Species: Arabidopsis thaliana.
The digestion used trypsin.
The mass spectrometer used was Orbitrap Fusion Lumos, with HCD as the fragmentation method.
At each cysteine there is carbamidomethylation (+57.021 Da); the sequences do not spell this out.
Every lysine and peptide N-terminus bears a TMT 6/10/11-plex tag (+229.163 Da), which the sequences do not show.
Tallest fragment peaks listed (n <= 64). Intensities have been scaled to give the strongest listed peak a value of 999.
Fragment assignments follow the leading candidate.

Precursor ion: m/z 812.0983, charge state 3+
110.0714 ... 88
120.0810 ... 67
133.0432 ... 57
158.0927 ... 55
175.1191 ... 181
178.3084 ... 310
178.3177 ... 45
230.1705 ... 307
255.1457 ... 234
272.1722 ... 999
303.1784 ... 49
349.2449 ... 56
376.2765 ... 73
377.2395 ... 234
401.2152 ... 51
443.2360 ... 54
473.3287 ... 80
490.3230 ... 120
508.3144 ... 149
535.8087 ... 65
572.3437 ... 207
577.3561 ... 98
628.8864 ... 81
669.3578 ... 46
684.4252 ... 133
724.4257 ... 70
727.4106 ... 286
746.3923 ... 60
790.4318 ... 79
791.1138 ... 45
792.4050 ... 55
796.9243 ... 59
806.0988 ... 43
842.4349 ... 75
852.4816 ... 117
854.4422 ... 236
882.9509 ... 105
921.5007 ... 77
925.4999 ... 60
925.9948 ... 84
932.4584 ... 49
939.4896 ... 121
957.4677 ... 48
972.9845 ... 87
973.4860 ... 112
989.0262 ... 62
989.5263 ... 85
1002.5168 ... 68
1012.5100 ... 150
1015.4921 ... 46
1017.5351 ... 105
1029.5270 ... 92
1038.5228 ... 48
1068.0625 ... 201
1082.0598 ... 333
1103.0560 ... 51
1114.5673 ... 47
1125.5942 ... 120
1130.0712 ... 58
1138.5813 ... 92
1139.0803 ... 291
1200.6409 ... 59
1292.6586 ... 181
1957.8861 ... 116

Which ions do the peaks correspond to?
- Imm-F, 120.0810
- Imm-C(cam), 133.0432
- y1-NH3, 158.0927
- y1, 175.1191
- intact tag, 230.1705
- y2-NH3, 255.1457
- y2, 272.1722
- a1, 349.2449
- b1, 377.2395
- y3, 401.2152
- b2, 490.3230
- b3, 577.3561
- b4, 724.4257
- y7, 727.4106
- b11^2+, 796.9243
- precursor-H2O^3+, 806.0988
- y8, 842.4349
- b5, 852.4816
- b12^2+, 854.4422
- b13^2+, 882.9509
- b14^2+, 939.4896
- y9, 957.4677
- y17^2+, 972.9845
- y17^2+ 13C, 973.4860
- b15^2+, 989.0262
- b15^2+ 13C, 989.5263
- b6, 1012.5100
- b16^2+, 1017.5351
- y18^2+, 1029.5270
- b17^2+, 1082.0598
- b7, 1125.5942
- y12-NH3, 1292.6586

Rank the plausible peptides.
FISFQCIPVRDDGIVGEPR, 99%

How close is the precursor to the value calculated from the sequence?
Taking 812.0965 as the calculated m/z, the error equals +2.2 ppm.

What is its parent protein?
187-kDa microtubule-associated protein AIR9 (AIR9, F4IIU4), residues 956 to 974 (other genes whose proteins hold it: 1).